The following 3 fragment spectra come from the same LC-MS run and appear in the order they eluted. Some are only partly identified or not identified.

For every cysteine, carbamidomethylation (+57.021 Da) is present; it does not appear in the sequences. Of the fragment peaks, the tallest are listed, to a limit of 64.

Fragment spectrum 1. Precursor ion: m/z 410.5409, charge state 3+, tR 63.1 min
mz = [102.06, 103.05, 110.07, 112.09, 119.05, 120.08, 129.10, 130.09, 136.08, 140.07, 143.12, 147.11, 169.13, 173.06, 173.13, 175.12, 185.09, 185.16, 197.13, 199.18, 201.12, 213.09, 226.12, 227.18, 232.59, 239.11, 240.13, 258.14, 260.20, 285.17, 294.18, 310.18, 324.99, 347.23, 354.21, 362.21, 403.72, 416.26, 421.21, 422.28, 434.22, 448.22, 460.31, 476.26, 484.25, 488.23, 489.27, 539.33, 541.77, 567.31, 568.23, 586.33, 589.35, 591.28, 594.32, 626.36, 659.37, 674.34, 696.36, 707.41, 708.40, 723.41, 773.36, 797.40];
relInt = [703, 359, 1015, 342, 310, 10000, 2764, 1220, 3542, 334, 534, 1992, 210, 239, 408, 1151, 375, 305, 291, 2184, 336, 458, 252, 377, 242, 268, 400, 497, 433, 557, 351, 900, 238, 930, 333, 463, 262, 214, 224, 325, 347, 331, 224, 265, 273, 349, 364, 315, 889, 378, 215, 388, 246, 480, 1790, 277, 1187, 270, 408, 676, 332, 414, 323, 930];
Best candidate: FN(+0.98)GITEKEYK, 99%
Calculated monoisotopic mass: 1228.5976 Da | Order not fixed by the main ion series: G3-I4, K7-E8
Matched peaks:
imm E: 102.06
imm F: 120.08
y1-H2O+: 129.10
y1-NH3+: 130.09
imm Y: 136.08
y1+: 147.11
internal N(+0.98)G: 173.06
internal EK-H2O: 240.13
internal EK: 258.14
y2+: 310.18
y3-H2O+: 421.21
y8++: 484.25
internal TEKE: 488.23
y9++: 541.77
y4+: 567.31
y5+: 696.36
y6+: 797.40

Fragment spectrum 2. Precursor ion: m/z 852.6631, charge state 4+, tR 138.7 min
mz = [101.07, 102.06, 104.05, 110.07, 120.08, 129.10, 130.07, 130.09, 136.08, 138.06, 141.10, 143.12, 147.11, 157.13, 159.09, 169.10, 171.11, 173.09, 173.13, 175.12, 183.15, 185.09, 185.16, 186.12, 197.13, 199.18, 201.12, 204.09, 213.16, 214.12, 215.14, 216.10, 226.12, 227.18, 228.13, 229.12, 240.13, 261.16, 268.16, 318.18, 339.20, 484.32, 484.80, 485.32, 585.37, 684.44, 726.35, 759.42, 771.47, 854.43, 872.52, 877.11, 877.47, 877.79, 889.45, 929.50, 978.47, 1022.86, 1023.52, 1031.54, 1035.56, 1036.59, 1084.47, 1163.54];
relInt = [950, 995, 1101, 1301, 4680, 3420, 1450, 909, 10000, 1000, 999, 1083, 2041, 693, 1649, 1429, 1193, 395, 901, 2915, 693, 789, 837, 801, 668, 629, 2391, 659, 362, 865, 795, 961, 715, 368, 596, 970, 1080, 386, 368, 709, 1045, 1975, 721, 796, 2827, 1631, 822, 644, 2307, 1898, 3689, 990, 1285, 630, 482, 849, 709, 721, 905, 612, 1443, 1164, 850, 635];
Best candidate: GKNQAFIEM(+15.99)NTEEAANTMVNYYTSVTPVLR, 55%; alternatively GKNQAFIEMNTEEAANTM(+15.99)VNYYTSVTPVLR, 35%
Matched peaks for the leading candidate:
imm Q: 101.07
imm E: 102.06
imm M: 104.05
imm F: 120.08
imm Y: 136.08
b2-NH3+: 169.10
internal VT-CO: 173.13
y1+: 175.12
internal VL-CO: 185.16
b2+: 186.12
internal PV: 197.13
internal VT: 201.12
internal VL: 213.16
internal VN: 214.12
internal NT: 216.10
internal FI: 261.16
y4+: 484.32
y5+: 585.37
y6+: 684.44
b7+: 759.42
y7+: 771.47
y8+: 872.52

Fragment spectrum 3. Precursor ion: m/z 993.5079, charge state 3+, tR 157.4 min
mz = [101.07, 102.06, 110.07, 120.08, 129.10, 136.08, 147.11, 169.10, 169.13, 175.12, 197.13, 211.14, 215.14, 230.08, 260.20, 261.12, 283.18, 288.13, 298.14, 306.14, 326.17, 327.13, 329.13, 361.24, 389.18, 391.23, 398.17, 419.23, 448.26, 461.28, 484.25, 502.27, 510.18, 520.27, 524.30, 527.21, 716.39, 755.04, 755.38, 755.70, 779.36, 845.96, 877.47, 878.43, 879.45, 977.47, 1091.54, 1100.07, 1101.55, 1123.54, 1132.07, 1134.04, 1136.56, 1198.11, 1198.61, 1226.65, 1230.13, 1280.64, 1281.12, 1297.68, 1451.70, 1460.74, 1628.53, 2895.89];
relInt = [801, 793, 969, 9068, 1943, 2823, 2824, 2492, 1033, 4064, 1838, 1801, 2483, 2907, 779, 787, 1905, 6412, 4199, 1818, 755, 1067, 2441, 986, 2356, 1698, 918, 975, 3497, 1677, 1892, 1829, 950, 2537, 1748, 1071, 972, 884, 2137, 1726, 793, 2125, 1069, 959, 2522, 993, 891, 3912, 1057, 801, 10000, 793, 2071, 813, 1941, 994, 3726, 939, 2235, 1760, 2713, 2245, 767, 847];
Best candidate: ASFITPVPGGVGPMTVAM(+15.99)LMQSTVESAKR, 70%; alternatively ASFITPVPGGVGPM(+15.99)TVAMLMQSTVESAKR, 20%
Matched peaks for the leading candidate:
imm Q: 101.07
imm E: 102.06
imm F: 120.08
y1+: 175.12
b3-H2O+: 288.13
b3+: 306.14
a4+: 391.23
b4+: 419.23
y4+: 461.28
b5-H2O+: 502.27
b5+: 520.27
b7+: 716.39
y8+: 877.47
y22-CH4SO++: 1100.07
y22-NH3++: 1123.54
y22++: 1132.07
y10+: 1136.56
y24-CH4SO++: 1198.11
y24-CH4SO++ isotope: 1198.61
y24++: 1230.13
y25++: 1280.64

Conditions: The sample is from Homo sapiens. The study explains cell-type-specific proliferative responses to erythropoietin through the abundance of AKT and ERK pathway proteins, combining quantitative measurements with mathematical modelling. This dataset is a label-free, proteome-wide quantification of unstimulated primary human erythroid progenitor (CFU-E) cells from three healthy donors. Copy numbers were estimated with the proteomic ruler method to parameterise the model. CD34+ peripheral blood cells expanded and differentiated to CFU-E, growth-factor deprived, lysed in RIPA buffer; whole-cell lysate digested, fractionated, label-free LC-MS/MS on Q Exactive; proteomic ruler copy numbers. The sample: strain: primary erythroid progenitor (CFU-E) cells; material: whole cell lysate; clinical group: healthy donor; treatment: unstimulated, growth factor deprived; method: label-free LC-MS/MS, Q Exactive. Proteolytic enzyme: trypsin. Frag. method: HCD.